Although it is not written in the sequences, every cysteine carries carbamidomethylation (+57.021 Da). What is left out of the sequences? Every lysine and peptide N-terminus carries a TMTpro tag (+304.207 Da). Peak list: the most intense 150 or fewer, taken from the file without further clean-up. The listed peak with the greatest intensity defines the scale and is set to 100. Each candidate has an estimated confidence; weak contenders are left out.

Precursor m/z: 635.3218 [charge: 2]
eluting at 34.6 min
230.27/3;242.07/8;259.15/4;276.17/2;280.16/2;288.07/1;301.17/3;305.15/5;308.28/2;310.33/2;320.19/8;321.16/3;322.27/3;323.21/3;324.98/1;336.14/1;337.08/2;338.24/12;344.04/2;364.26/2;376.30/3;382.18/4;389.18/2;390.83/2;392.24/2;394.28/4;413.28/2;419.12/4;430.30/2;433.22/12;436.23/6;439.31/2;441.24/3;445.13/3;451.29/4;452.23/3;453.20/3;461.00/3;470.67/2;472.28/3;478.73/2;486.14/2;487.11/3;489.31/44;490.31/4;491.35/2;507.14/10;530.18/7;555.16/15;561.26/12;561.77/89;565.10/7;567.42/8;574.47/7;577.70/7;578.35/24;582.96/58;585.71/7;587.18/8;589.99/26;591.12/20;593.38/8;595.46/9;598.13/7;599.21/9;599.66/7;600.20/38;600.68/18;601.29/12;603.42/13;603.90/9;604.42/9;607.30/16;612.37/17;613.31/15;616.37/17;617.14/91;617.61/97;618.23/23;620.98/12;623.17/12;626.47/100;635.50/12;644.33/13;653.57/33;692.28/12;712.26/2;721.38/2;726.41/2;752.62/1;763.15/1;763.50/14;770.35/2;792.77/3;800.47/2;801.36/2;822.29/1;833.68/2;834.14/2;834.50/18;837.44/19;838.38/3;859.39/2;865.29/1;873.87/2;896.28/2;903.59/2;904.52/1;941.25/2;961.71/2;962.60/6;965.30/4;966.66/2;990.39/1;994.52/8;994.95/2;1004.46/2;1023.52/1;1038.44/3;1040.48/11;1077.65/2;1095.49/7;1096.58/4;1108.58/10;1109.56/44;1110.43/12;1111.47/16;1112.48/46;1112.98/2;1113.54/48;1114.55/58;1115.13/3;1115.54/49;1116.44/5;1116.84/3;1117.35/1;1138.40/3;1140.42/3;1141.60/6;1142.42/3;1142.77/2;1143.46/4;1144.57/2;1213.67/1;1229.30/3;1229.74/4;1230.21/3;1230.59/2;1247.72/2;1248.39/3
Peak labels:
436.23	y3 +CTR
507.14	y4 +A
578.35	y5 +A
837.44	y7 +CV
433.22	b1 +Q
593.38	b2 +C
692.28	b3 +V
763.50	b4 +A
834.50	b5 +A
994.52	b6 +C
1095.49	b7 +T
259.15	y2-NH3
561.26	y5-NH3
626.47	precursor-H2O++
838.38	y7 isotope
1096.58	b7 isotope
First choice: QCVAACTR 99%
Monoisotopic mass: 1268.6290 Da; Mass error: +0.0 ppm; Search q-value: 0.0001; Source protein: Mycothiol-dependent maleylpyruvate isomerase metal-binding domain-containing protein (KY5_3890c, A0A291QBG1); Taxon: Streptomyces formicae; Neutral mass: 1268.629 Da

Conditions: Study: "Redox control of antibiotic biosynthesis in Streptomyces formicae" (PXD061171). Species: Streptomyces formicae. Sample details: material: whole-cell biomass; medium: SFM agar; time: 5 days growth. Digested with trypsin. MS instrument: Orbitrap Eclipse | fragmentation: CID. MS2 resolution: low (0.5 m/z tolerance).